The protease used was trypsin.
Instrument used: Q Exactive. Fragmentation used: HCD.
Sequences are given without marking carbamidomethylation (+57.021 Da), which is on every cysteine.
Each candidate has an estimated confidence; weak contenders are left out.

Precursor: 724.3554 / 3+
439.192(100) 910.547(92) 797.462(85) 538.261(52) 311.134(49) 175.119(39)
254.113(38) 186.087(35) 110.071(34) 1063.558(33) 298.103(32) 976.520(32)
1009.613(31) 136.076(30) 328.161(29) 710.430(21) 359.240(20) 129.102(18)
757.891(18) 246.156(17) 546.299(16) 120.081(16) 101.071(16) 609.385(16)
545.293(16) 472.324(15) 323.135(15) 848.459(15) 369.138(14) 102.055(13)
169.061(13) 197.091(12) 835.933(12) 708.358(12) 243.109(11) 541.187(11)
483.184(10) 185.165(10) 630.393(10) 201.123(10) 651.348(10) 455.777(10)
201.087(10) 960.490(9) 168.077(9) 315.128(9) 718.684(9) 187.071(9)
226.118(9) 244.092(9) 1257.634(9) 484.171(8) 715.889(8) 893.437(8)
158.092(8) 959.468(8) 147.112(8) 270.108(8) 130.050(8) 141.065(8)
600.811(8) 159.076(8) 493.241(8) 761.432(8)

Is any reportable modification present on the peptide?
Modifications to report: none.

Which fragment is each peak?
175.119 is y1; 472.324 is y4; 630.393 is y6; 761.432 is y7; 848.459 is y8; 976.520 is y10; 1063.558 is y11; 600.811 is y12^2; 1257.634 is y13; 708.358 is y15^2; 757.891 is y16^2; 835.933 is y18^2; 893.437 is y19^2; 186.087 is b2; 315.128 is b3; 168.077 is b2-18; 169.061 is b2-17; 298.103 is b3-17; 369.138 is b4-17; 483.184 is b5-18; 484.171 is b5-17; 541.187 is b6-17; 101.071 is a1; 158.092 is a2; 718.684 is prec-17^3; 244.092 is ADG internal; 102.055 is immonium E; 110.071 is immonium H

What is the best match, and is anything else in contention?
  QGEADGVVSAGHSGASMASALLR [confident]

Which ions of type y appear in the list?
y1, y4, y6, y7, y8, y10, y11, y12, y13, y15, y16, y18 and y19.

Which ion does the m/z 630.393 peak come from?
Peak m/z 630.393 -> y6: the last 6 residues (ASALLR), charge 1+.

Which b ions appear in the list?
b2 and b3.

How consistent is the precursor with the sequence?
Using the theoretical m/z of 724.3552, one obtains an error of +0.3 ppm.